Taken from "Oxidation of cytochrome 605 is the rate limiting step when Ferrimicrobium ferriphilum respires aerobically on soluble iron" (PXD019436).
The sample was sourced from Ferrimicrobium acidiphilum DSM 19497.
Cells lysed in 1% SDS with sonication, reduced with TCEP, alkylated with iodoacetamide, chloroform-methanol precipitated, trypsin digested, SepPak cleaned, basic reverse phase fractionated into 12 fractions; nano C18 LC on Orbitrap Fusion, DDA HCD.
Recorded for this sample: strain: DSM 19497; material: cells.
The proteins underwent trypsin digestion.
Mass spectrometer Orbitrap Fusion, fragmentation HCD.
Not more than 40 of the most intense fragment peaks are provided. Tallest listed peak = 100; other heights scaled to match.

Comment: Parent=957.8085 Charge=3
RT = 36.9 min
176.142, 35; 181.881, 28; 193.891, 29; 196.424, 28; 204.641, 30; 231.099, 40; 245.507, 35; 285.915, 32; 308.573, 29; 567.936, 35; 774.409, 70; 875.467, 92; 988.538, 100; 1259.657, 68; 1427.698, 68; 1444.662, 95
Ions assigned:
- 774.409: y8+
- 875.467: y9+ +T
- 988.538: y10+ +I
- 1259.657: y13+ +DGV
- 1444.662: b13+
Likeliest peptide: EDGLFANERDPSLPADGVITGTGVIDGR
Match probability: 60%
Neutral mass: 2870.404 Da